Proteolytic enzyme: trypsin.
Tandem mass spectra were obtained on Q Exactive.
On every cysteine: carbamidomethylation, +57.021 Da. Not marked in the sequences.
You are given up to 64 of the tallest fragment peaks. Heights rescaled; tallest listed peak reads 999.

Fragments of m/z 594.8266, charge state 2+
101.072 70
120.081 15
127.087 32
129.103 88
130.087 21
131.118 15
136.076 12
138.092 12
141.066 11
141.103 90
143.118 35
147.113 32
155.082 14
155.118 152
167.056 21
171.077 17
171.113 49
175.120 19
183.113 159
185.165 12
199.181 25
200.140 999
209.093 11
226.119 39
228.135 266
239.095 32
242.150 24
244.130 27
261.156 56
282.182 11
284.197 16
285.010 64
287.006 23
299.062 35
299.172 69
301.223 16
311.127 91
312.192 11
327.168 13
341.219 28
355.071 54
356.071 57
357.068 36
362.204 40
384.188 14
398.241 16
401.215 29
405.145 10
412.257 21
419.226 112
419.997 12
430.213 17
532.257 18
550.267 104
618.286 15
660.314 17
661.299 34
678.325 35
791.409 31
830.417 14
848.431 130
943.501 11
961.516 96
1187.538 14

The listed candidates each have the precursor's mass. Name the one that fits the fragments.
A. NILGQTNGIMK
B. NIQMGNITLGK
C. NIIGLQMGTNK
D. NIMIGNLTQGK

(C)

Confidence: confident
Ion assignments:
* 101.072 = Imm-Q
* 129.103 = y1-H2O+
* 130.087 = y1-NH3+
* 143.118 = int(IG-CO)
* 147.113 = y1+
* 171.113 = int(IG)
* 200.140 = a2+
* 228.135 = b2+
* 242.150 = int(LQ)
* 244.130 = y2-NH3+
* 261.156 = y2+
* 284.197 = int(IIG)
* 299.172 = int(GLQ)
* 341.219 = b3+
* 362.204 = y3+
* 398.241 = b4+
* 401.215 = y4-H2O+
* 412.257 = int(IGLQ)
* 419.226 = y4+
* 430.213 = int(GLQM)
* 532.257 = y5-H2O+
* 550.267 = y5+
* 660.314 = y6-H2O+
* 661.299 = y6-NH3+
* 678.325 = y6+
* 791.409 = y7+
* 830.417 = y8-H2O+
* 848.431 = y8+
* 943.501 = y9-H2O+
* 961.516 = y9+